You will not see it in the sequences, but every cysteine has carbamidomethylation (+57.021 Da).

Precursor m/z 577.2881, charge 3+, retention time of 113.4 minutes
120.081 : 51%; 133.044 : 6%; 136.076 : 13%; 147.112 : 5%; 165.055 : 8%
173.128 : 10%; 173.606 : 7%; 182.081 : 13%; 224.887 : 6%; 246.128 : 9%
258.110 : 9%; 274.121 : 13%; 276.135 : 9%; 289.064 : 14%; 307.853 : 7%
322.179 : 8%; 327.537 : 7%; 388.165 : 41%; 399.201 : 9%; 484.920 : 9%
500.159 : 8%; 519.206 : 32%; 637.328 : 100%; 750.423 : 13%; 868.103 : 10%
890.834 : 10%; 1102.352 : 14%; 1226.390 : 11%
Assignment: CLNMIFNSIGSFQAK (99%)
Theoretical neutral mass: 1728.8327 Da
Error: +5.6 ppm
Bond coverage: 7 of 14
Species: Mus musculus
Fragment matches:
immonium F 120.081
a1 133.044
y1 147.112
y3²⁺ 173.606
a2 246.128
b2 274.121
internal-FQ 276.135
b3 388.165
b4 519.206
y6 637.328
y7 750.423

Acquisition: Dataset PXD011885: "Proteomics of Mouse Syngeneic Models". Sample species: Mus musculus. Sample details: strain: A20; tumor type: B cell lymphoma; extract: membrane-enriched fraction. The proteins underwent trypsin digestion. Instrument: Q Exactive, HCD.